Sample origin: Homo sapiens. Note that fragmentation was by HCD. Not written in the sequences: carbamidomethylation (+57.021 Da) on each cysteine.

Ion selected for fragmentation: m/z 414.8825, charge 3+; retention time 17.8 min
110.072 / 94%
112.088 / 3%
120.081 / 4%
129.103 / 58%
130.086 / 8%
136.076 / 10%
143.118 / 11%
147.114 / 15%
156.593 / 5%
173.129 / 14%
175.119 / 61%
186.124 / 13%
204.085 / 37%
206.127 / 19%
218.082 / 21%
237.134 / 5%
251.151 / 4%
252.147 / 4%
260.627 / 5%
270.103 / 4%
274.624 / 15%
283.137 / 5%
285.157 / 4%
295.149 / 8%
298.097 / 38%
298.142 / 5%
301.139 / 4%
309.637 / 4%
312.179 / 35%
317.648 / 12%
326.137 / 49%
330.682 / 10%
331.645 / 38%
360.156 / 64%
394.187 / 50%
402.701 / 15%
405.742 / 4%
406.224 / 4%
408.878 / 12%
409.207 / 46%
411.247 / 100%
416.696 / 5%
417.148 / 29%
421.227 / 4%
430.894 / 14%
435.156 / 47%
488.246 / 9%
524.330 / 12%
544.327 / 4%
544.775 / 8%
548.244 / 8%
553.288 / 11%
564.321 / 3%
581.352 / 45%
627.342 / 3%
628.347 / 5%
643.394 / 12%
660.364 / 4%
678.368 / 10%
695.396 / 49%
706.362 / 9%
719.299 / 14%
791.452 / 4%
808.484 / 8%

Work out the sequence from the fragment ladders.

With a charge of 3+, the precursor at m/z 414.8825 amounts to 1241.626 Da as a neutral molecule.

Stepping through the y ions from the C-terminus, beginning from water plus a proton (19.018):
y1 175.119: +156.101 = R
y2 312.179: +137.060 = H
y3 411.247: +99.068 = V
y4 524.330: +113.083 = L/I
y5 581.352: +57.022 = G
y6 695.396: +114.044 = N
y7 808.484: +113.088 = L/I
Gap from the last y ion to MH+: 434.15 = residues left unassigned

The b ladder begins at 1.007 (a proton) and is read from the N-terminus:
b2 298.097: +297.090 = tentatively C(+57.02) + H, order unknown
b3 435.156: +137.059 = H
b4 548.244: +113.088 = L/I
b6 719.299: +171.055 = tentatively G + N, order unknown

Combined: <297.090>HLNGLVHR. These steps give only the mass of each gap. L stands for leucine or isoleucine, which have the same mass.

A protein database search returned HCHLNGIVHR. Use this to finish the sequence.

HC(+57.02) accounts for the 297.090 gap (calc. 297.090).
Peptide mass: 1241.620 Da (calculated).

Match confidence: firm
Fragment annotation: 411.247 = y3, 110.072 = Imm-H, 360.156 = b6++, 175.119 = y1, 695.396 = y6, 435.156 = b3, 409.207 = prec-NH3+++, 581.352 = y5, 298.097 = b2, 331.645 = b5++, 312.179 = y2, 417.148 = b3-H2O, 218.082 = b3++, 206.127 = y3++, 274.624 = b4++, 719.299 = b6, 408.878 = prec-H2O+++, 524.330 = y4, 553.288 = y9++, 678.368 = y6-NH3, 808.484 = y7, 295.149 = y2-NH3, 544.775 = y9-NH3++, 548.244 = b4, 237.134 = int. VH, 156.593 = y2++, 416.696 = b7++, 251.151 = int. HL, 791.452 = y7-NH3, 285.157 = int. LNG, 270.103 = a2, 112.088 = Imm-R-NH3, 564.321 = y5-NH3